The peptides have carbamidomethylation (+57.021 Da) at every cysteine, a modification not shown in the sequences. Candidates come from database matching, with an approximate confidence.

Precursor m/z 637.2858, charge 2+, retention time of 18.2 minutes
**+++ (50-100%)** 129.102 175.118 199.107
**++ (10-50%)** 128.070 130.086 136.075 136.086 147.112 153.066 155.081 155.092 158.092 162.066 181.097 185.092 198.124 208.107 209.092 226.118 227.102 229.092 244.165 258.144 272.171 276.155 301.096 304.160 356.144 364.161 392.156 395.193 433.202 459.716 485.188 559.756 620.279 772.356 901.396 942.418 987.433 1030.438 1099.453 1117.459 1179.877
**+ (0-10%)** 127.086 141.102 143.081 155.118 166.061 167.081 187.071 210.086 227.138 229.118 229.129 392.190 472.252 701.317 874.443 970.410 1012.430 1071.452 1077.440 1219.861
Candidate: [Delta:H(2)C(2)]-EAEEAEREER
Reliability: very likely, 90%
PTMs: an acetaldehyde adduct on the N-terminus
Intensity explained: 46%
Backbone bonds with an ion: 7 of 9
Protein: DDRGK domain-containing protein 1 (DDRGK1, Q96HY6)
Neutral mass: 1272.557 Da
Annotation: 175.118 y1 | 199.107 a2 | 304.160 y2 | 227.102 b2 | 559.756 y9^2+ | 901.396 y7-NH3 | 459.716 y7^2+ | 356.144 b3 | 128.070 a1 | 1030.438 y8-NH3 | 772.356 y6-NH3 | 395.193 y6^2+ | 1099.453 b9 | 158.092 y1-NH3 | 433.202 y3 | 209.092 b2-H2O | 942.418 a8 | 485.188 b4 | 1071.452 a9 | 970.410 b8 | 701.317 y5-NH3

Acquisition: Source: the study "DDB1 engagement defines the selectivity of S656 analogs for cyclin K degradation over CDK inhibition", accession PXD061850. Sample origin: Homo sapiens. Experimental condition: strain: OCI-AML5; material: cells. The protein sample was treated with trypsin for digestion. Precursors were fragmented using HCD; instrument: Q Exactive HF.